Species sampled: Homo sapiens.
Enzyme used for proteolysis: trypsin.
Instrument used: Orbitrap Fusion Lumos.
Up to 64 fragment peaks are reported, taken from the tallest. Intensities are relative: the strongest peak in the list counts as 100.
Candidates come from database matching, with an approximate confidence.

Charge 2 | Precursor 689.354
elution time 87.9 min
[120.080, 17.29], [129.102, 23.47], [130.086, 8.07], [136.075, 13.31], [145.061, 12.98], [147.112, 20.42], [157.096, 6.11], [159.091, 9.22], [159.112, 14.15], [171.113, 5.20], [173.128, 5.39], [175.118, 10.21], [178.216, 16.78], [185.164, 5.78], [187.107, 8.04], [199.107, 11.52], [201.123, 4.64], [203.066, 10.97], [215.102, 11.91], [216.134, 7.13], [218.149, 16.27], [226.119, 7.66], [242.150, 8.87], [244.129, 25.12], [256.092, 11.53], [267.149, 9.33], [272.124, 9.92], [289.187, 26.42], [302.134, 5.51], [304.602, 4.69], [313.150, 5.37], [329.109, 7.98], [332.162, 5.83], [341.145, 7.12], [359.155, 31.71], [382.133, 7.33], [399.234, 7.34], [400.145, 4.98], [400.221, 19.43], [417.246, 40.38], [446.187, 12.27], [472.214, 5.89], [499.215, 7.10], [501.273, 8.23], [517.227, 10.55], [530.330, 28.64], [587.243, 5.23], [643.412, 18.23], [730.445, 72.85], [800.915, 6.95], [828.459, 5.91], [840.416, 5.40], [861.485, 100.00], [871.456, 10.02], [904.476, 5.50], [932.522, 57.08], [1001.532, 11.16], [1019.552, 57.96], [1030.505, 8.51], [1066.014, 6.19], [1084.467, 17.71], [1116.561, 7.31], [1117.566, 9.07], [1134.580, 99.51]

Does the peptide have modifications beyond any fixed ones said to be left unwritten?
None.

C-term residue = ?
Lysine, written K.

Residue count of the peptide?
It has 14 residues.

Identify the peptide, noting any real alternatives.
* SGVDSAMSLIQAAK (confidence 99%)

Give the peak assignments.
y1-H2O 129.102, y1-NH3 130.086, b2 145.061, y1 147.112, internal-GV 157.096, internal-VD-CO 187.107, y2-NH3 201.123, internal-DS 203.066, internal-VD 215.102, a3 216.134, y2 218.149, b3-H2O 226.119, internal-IQ 242.150, b3 244.129, internal-GVD 272.124, y3 289.187, internal-VDS 302.134, internal-MSL 332.162, b4-H2O 341.145, b4 359.155, y4-H2O 399.234, y4-NH3 400.221, y4 417.246, b5 446.187, b6-H2O 499.215, y10-H2O++ 501.273, b6 517.227, y5 530.330, y6 643.412, y7 730.445, y8 861.485, y9 932.522, y10 1019.552, y11-H2O 1116.561, y11-H2O M+1 1117.566, y11 1134.580

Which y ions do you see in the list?
y1, y2, y3, y4, y5, y6, y7, y8, y9, y10 and y11.

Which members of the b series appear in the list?
b2, b3, b4, b5 and b6.

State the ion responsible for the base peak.
The annotation at m/z 861.485 is y8, which stands for the last 8 residues (MSLIQAAK), charge 1+.

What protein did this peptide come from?
Catenin alpha-1 (CTNNA1, P35221), residues 810 to 823.